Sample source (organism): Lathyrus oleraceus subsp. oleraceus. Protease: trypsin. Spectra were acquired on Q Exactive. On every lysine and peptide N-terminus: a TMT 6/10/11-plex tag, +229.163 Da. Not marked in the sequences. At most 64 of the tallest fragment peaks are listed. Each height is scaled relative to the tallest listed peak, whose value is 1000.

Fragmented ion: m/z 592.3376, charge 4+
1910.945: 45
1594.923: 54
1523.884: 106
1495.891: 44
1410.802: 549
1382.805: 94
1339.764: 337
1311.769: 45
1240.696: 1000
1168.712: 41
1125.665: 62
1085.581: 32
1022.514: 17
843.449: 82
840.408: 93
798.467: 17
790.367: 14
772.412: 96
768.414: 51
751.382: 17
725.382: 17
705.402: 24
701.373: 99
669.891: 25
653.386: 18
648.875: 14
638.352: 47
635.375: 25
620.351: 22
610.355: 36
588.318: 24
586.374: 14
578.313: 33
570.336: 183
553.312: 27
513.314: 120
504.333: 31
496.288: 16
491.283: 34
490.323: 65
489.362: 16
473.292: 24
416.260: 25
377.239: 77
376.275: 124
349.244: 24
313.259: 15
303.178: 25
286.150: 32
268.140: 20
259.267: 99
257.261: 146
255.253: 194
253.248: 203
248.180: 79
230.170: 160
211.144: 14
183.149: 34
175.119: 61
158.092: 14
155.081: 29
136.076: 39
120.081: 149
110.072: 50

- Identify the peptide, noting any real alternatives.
  FIYDKDVAIAAMGPIQR
P(correct): 99%

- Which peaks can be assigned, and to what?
  y(1): 175.119
y(2): 303.178
y(3): 416.260
y(4): 513.314
y(5): 570.336
y(6): 701.373
y(7): 772.412
y(8): 843.449
b(1): 377.239
b(2): 490.323
b(3): 653.386
b(4): 768.414
b(5): 1125.665
b(6): 1240.696
b(7): 1339.764
b(8): 1410.802
b(9): 1523.884
b(10): 1594.923
y(1)-NH3: 158.092
y(2)-NH3: 286.150
y(4)-NH3: 496.288
y(5)-NH3: 553.312
b(3)-H2O: 635.375
a(1): 349.244
a(7): 1311.769
a(8): 1382.805
a(9): 1495.891
GP internal: 155.081
PI-CO internal: 183.149
PI internal: 211.144
DK internal: 473.292
DKD internal: 588.318
YDKD internal: 751.382
F immonium: 120.081
Y immonium: 136.076
whole tag: 230.170

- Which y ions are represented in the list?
  y1, y2, y3, y4, y5, y6, y7 and y8.